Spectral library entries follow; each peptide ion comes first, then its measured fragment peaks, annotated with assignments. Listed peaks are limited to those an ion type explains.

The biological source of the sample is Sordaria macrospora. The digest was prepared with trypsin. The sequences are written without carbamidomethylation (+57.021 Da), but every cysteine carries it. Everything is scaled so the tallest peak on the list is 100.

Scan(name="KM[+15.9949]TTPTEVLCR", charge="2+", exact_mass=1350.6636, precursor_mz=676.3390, mz_array=[101.106, 175.119, 212.139, 231.079, 249.090, 258.127, 259.110, 276.137, 313.186, 318.122, 332.126, 335.149, 350.137, 377.186, 414.233, 427.217, 437.724, 448.233, 460.220, 478.233, 547.302, 644.339, 667.337, 667.824, 777.390, 840.440, 856.427, 874.444, 975.492, 1058.530, 1076.543, 1159.575, 1223.572], intensity_array=[4, 5, 16, 1, 8, 2, 4, 9, 1, 1, 1, 2, 2, 1, 5, 2, 4, 4, 4, 5, 9, 65, 6, 7, 6, 1, 4, 100, 22, 7, 64, 28, 15], assignment=["a1", "y1", "b2-CH4SO", "int(M[+15.9949]T-H2O)", "int(M[+15.9949]T)", "b2-H2O", "b2-NH3", "b2", "b3-CH4SO", "y2-NH3", "int(M[+15.9949]TT-H2O)", "y2", "int(M[+15.9949]TT)", "b3", "b4-CH4SO", "int(PTEV)", "y7++", "y3", "b4-H2O", "b4", "y4", "precursor-CH4SO++", "precursor-H2O++", "precursor-NH3++", "y6", "b8-CH4SO", "y7-H2O", "y7", "y8", "y9-H2O", "y9", "y10-CH4SO", "y10"])
How sure: near certain, 99%

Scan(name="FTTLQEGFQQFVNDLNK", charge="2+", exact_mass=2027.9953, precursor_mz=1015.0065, mz_array=[147.114, 187.144, 197.129, 215.139, 221.129, 230.076, 231.113, 242.150, 244.130, 249.126, 261.157, 332.160, 343.198, 350.169, 374.237, 445.244, 489.268, 586.293, 603.307, 702.380, 849.439, 960.484, 1088.531, 1252.622, 1309.639, 1438.703, 1549.739], intensity_array=[9, 15, 8, 12, 11, 6, 20, 9, 11, 9, 37, 100, 6, 7, 14, 16, 16, 7, 73, 27, 62, 37, 21, 25, 83, 18, 19], assignment=["y1", "int(TL-CO)", "int(TL-H2O)", "int(TL)", "a2", "int(ND)", "b2-H2O", "int(LQ)", "y2-NH3", "b2", "y2", "b3-H2O", "int(TLQ)", "b3", "y3", "b4-H2O", "y4", "y5-NH3", "y5", "y6", "y7", "y8-NH3", "y9-NH3", "y10", "y11", "y12", "y13-NH3"])
How sure: near certain, 99%